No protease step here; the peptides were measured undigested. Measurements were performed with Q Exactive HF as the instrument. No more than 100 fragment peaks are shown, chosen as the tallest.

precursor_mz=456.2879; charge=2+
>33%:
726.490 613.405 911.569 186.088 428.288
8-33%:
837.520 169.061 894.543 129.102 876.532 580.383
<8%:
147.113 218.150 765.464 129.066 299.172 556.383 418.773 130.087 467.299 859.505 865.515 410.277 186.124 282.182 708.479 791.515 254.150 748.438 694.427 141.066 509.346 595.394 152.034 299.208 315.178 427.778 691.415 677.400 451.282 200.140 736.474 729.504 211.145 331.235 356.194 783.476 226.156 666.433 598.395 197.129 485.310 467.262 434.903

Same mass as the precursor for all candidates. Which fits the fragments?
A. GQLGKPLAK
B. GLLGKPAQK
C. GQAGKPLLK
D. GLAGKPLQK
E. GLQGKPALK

The peptide is GQLGKPLAK (A).

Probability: 99%
Fragment ions: y1 147.113; y2 218.150; y3 331.235; y4 428.288; y5 556.383; y6 613.405; y7 726.490; y8++ 427.778; b2 186.088; b3 299.172; b4 356.194; b7 694.427; b8 765.464; y1-H2O 129.102; y1-NH3 130.087; y2-H2O 200.140; y4-H2O 410.277; y8-NH3 837.520; b2-NH3 169.061; b5-NH3 467.262; b7-NH3 677.400; b8-NH3 748.438; a7 666.433; p 911.569; GK internal 186.124; PL internal 211.145; KP internal 226.156; PLA internal 282.182; LGK internal 299.208